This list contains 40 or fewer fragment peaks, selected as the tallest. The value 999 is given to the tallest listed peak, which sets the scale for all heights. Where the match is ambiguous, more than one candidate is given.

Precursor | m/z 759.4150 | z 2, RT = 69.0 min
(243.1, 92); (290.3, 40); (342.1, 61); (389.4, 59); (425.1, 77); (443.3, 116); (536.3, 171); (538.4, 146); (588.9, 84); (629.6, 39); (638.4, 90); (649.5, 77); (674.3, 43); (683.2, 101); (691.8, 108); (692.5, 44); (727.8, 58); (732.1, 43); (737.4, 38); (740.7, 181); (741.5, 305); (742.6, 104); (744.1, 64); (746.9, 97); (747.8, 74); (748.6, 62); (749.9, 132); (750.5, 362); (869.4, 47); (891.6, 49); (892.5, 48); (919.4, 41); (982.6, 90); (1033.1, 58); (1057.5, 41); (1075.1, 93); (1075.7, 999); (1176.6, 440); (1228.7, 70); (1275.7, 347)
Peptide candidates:
  IEVTPTEVLFVDR, 0.99
Modified residues: none
Theoretical neutral mass: 1516.8137 Da
Precursor mass error: +1.1 ppm
Precursor neutral mass: 1516.815 Da
Residues the ladder does not order: I1-E2, P5-V8, D12-R13
Fragment annotation:
290.3 y2
389.4 y3
536.3 y4
649.5 y5
1075.7 y9
538.4 y9^2
1176.6 y10
588.9 y10^2
1275.7 y11
638.4 y11^2
243.1 b2
342.1 b3
443.3 b4
869.4 b8
982.6 b9
1228.7 b11
1057.5 y9-H2O
629.6 y11-H2O^2
425.1 b4-H2O
750.5 parent-H2O^2

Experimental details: This one is from Bacteroides thetaiotaomicron. Sample conditions: strain: 3731. Protease: trypsin. Instrument: LTQ Orbitrap Classic; fragmentation: CID. Fragment masses are of low resolution, good to about 0.5 m/z.